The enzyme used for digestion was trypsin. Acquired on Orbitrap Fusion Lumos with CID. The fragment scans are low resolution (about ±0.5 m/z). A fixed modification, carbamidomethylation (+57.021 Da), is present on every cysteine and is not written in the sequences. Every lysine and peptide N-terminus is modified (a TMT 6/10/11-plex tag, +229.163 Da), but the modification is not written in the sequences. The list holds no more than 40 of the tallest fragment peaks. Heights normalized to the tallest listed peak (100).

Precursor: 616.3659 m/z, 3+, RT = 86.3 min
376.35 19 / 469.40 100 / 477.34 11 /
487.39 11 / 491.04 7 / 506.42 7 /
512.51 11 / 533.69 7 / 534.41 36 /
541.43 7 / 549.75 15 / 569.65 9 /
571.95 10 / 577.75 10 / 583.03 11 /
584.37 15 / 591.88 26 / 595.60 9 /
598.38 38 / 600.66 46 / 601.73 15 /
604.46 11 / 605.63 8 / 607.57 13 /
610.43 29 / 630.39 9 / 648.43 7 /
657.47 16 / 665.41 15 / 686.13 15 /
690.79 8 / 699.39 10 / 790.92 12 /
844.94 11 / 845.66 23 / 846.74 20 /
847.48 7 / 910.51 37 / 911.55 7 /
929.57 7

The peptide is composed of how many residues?
Peptide length = 13 residues.

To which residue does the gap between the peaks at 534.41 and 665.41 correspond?
Gap: 131.00 | Match: methionine (M) | Residue mass: 131.04

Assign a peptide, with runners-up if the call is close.
* LRPLLDSGTMGTK: 99%

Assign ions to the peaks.
376.35: y1, 469.40: b6²⁺, 477.34: y2, 534.41: y3, 541.43: b8²⁺, 583.03: b9-H2O²⁺, 591.88: b9²⁺, 610.43: prec-H2O³⁺, 657.47: b10²⁺, 665.41: y4, 686.13: b11²⁺, 910.51: y7, 911.55: y7 iso1

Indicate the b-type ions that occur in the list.
b6, b8, b9, b10 and b11.